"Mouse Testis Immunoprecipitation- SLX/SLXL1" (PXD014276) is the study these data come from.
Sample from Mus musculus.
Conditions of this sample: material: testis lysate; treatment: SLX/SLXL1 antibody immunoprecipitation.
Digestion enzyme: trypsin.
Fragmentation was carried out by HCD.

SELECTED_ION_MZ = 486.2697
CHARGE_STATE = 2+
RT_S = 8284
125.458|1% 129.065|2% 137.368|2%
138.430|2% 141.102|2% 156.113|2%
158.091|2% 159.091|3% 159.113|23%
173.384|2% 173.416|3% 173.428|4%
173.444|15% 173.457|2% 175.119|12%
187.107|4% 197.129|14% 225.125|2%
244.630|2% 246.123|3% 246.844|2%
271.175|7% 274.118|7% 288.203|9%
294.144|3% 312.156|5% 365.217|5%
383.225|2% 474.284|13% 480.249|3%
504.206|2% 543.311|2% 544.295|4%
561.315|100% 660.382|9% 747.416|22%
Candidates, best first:
1. (-17.03)-QISVSWLR | 0.99
Calculated mass: 970.5236 Da
Intensity explained: 81%
Bonds covered: 6 of 7
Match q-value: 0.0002
Residues the ladder does not order: Q1-I2
Ion assignments:
y4	561.315
internal SV-CO	159.113
y6	747.416
a2	197.129
y3	474.284
y1	175.119
y5	660.382
y2	288.203
y2-NH3	271.175
internal SW	274.118
b3	312.156
internal SV	187.107
b3-H2O	294.144
immonium W	159.091
internal SW-CO	246.123
b5-H2O	480.249
b2	225.125
y1-NH3	158.091